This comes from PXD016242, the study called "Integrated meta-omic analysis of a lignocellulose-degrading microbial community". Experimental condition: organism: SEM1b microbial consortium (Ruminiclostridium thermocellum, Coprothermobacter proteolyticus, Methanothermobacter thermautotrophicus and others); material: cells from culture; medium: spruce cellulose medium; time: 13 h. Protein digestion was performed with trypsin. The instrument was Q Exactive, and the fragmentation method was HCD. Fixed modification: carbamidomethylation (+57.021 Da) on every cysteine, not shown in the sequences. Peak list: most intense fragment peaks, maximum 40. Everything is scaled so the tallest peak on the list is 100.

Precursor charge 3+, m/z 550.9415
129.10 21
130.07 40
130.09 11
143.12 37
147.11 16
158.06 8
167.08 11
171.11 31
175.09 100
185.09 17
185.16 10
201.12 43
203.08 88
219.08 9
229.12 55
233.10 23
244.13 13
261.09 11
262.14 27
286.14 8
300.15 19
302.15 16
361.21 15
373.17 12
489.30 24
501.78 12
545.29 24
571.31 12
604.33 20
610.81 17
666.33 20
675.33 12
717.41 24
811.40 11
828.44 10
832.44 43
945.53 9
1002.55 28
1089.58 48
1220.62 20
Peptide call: MAVEMSGLDLDKVDK
Confidence in the match: 99%
Chemical formula: C69H119N17O25S2; Calculated mass: 1649.8004 Da; Explained intensity: 88%; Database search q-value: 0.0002; Protein: 3-oxoacyl-[acyl-carrier-protein] synthase 2 (Cthe_0932, A3DDY7); Location: 83-97; Observed mass: 1649.803 Da
Fragment assignments:
175.09,a2
203.08,b2
229.12,int(VE)
1089.58,y10
832.44,y7
201.12,int(VE-CO)
143.12,int(AV-CO)
171.11,int(AV)
1002.55,y9
262.14,y2
717.41,y6
545.29,y10^2
489.30,y4
233.10,int(EM-CO)
129.10,y1-H2O
1220.62,y11
604.33,y5
666.33,y12-H2O^2
300.15,int(AVE)
610.81,y11^2
147.11,y1
302.15,b3
361.21,y3
244.13,y2-H2O
501.78,y9^2
675.33,y12^2
373.17,int(SGLD)
130.09,y1-NH3
261.09,int(EM)
219.08,int(MS)
945.53,y8
286.14,int(GLD)